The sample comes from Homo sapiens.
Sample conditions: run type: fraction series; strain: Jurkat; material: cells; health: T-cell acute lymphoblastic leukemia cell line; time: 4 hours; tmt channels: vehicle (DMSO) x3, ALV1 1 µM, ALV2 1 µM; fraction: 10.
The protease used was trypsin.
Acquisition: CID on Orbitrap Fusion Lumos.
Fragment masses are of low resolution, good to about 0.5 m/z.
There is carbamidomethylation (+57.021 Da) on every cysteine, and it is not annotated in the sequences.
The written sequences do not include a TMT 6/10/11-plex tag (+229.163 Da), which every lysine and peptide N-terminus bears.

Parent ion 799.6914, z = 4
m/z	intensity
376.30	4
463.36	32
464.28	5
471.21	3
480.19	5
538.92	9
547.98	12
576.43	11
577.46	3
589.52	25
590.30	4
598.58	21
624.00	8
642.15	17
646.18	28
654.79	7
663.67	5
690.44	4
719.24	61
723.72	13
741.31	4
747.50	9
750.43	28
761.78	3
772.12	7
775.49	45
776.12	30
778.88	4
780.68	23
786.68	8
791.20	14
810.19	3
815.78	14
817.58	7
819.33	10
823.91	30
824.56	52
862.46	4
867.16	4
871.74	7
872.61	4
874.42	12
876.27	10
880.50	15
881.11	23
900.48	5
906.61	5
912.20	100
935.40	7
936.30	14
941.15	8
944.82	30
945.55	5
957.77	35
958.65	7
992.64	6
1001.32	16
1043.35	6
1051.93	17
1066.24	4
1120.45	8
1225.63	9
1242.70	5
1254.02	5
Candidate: HLPTISSETLQLSNYSTHPIGNLSK (confidence 99%)
Modified residues: only the fixed ones | Chemical formula: C136[13C]8H233N35[15N]2O44 | Theoretical neutral mass: 3194.7341 Da | Error: +0.7 ppm | Intensity explained: 59% | Organism: Homo sapiens | Residues whose order the peaks leave open: H1-L2, P3-L10, S16-H18, P19-I20
Marked peaks: 912.20 is b23+++; 719.24 is b11++; 775.49 is b12++; 957.77 is y7 or b15++; 463.36 is y2; 823.91 is y13++; 944.82 is y15++; 780.68 is y12++; 598.58 is b9++ or y9++; 642.15 is y10++; 1051.93 is y17++ or b17++; 1001.32 is y16++ or b16++; 880.50 is y14++; 723.72 is y11++; 547.98 is b8++ or y8++; 576.43 is y3; 876.27 is b14++; 819.33 is b13++; 747.50 is y5; 1225.63 is b20++; 1120.45 is b18++; 941.15 is b24+++; 1254.02 is b21++; 480.19 is b2; 464.28 is y2 isotope; 376.30 is y1; 690.44 is y4